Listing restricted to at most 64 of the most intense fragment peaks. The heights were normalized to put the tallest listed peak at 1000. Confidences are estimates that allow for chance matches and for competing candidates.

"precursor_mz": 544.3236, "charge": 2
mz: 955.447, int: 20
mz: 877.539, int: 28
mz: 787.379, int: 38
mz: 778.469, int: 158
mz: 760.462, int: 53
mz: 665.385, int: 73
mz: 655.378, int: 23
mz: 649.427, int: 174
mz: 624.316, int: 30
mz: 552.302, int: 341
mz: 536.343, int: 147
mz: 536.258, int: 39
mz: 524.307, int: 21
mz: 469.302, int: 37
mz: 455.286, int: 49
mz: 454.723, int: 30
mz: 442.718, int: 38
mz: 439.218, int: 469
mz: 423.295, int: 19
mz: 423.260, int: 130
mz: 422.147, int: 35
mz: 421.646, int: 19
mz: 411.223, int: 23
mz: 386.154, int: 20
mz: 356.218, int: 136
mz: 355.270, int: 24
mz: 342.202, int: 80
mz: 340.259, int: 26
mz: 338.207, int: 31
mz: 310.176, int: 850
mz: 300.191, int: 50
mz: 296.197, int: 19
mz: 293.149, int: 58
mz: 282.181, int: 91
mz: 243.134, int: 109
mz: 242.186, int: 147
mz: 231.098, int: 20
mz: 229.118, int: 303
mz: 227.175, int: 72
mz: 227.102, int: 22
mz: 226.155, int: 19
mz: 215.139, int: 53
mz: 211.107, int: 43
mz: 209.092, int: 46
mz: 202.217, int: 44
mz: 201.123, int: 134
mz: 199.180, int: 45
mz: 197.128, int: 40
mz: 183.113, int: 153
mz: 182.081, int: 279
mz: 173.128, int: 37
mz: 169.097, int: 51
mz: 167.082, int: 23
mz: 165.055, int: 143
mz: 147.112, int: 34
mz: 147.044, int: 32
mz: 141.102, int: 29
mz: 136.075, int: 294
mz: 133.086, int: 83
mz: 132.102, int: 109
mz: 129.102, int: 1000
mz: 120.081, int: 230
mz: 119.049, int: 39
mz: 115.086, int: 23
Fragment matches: 132.102 [y1 +L] | 423.260 [y3 +KY] | 536.343 [y4 +L] | 649.427 [y5 +L] | 877.539 [y7 +LD] | 211.107 [b2 +[-17.0265]-QV] | 439.218 [b4 +LD] | 552.302 [b5 +L] | 665.385 [b6 +L] | 183.113 [a2] | 296.197 [a3] | 411.223 [a4] | 524.307 [a5] | 342.202 [internal LDL] | 355.270 [internal LLK] | 455.286 [internal LDLL] | 136.075 [immonium Y]
Top candidate: [-17.0265]-QVLDLLKYL (0.99)
PTMs: cyclisation to pyroglutamate on the N-terminus; Chemical formula: C53H86N10O14; Precursor error: +0.1 ppm; Bonds covered: 5 of 8; Protein: Serine-protein kinase ATM (ATM, Q13315); Position in protein: 1537-1545

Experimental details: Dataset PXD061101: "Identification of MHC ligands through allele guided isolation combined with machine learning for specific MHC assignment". Origin (species): Homo sapiens. Experimental condition: strain: LP-1; material: cell line MHC class I immunopeptides; extract: 35% acetonitrile C18 elution. No protease was added before measurement. Mass spectrometer Q Exactive, fragmentation HCD.